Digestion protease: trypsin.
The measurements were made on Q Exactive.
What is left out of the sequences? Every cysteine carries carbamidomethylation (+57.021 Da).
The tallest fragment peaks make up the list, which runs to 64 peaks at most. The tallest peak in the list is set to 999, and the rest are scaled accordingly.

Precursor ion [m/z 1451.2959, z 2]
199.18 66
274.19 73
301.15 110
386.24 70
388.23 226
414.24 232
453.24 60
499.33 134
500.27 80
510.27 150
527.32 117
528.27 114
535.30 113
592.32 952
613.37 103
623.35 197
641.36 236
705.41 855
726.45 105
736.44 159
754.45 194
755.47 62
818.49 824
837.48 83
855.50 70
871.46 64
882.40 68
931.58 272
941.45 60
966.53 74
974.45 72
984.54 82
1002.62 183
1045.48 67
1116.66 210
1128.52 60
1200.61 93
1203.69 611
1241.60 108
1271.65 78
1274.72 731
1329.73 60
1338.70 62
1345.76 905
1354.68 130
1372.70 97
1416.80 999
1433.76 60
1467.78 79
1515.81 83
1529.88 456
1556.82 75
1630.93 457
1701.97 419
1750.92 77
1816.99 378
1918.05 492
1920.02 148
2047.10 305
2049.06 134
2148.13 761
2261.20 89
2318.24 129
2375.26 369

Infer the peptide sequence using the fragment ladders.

The precursor m/z of 1451.2959 at charge 2+ translates to a neutral mass of 2900.577 Da.

y series | from C-terminus | start H2O + H+ (19.018):
y2 274.19: +255.17 = maybe R + V; order not shown
y3 388.23: +114.04 = N
y4 535.30: +147.07 = F
y5 592.32: +57.02 = G
y6 705.41: +113.09 = L/I
y7 818.49: +113.08 = L/I
y8 931.58: +113.09 = L/I
y9 1002.62: +71.04 = A
y10 1116.66: +114.04 = N
y11 1203.69: +87.03 = S
y12 1274.72: +71.03 = A
y13 1345.76: +71.04 = A
y14 1416.80: +71.04 = A
y15 1529.88: +113.08 = L/I
y16 1630.93: +101.05 = T
y17 1701.97: +71.04 = A
y18 1816.99: +115.02 = D
y19 1918.05: +101.06 = T
y20 2047.10: +129.05 = E
y21 2148.13: +101.03 = T
y23 2318.24: +170.11 = maybe A + V, or G + L/I; order not shown
y24 2375.26: +57.02 = G
From the end of the y ladder to the whole peptide (MH+): 526.32 = a gap, left open

The b ions, taken from the N-terminus, build up from a proton (1.007):
b? 527.32: +526.31 = a gap, left open
b? 641.36: +114.04 = a gap consistent with N, or G + G
b? 754.45: +113.09 = L/I
b? 855.50: +101.05 = T
b? 984.54: +129.04 = E
b? 1200.61: +216.07 = maybe D + T, or E + S; order not shown
b? 1271.65: +71.04 = A
b? 1372.70: +101.05 = T
b? 1556.82: +184.12 = maybe A + L/I; order not shown

Between the cleavages of b 641.36 and y 2318.24, by the precursor mass: 57.01 = G

Reading, N- to C-terminus: [gap 526.31]GGLTETDATLAAASNALLLGFN[gap 255.17] (unresolved stretches are given as masses). Each L may be isoleucine.

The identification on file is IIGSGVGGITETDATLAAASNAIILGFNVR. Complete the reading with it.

526.31 Da is IIGSGV, whose residues add up to 526.311.
255.17 Da is VR, whose residues add up to 255.170.
Its calculated mass is 2900.561 Da, and the precursor gives 2900.577.

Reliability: near certain, 99%
Peak annotations: 1416.80 -> y14, 592.32 -> y5, 1345.76 -> y13, 705.41 -> y6, 818.49 -> y7, 2148.13 -> y21, 1274.72 -> y12, 1203.69 -> y11, 1918.05 -> y19, 1630.93 -> y16, 1529.88 -> y15, 1701.97 -> y17, 1816.99 -> y18, 2375.26 -> y24, 2047.10 -> y20, 931.58 -> y8, 641.36 -> b8, 388.23 -> y3, 1116.66 -> y10, 623.35 -> b8-H2O, 754.45 -> b9, 1002.62 -> y9, 736.44 -> b9-H2O, 499.33 -> a6, 1354.68 -> b15-H2O, 2318.24 -> y23, 527.32 -> b6, 535.30 -> y4, 301.15 -> internal-GSGV, 726.45 -> a9, 613.37 -> a8, 1372.70 -> b15, 1200.61 -> b13, 837.48 -> b10-H2O, 984.54 -> b11, 1467.78 -> b16-H2O, 1271.65 -> b14, 1556.82 -> b17, 966.53 -> b11-H2O, 274.19 -> y2, 855.50 -> b10, 199.18 -> a2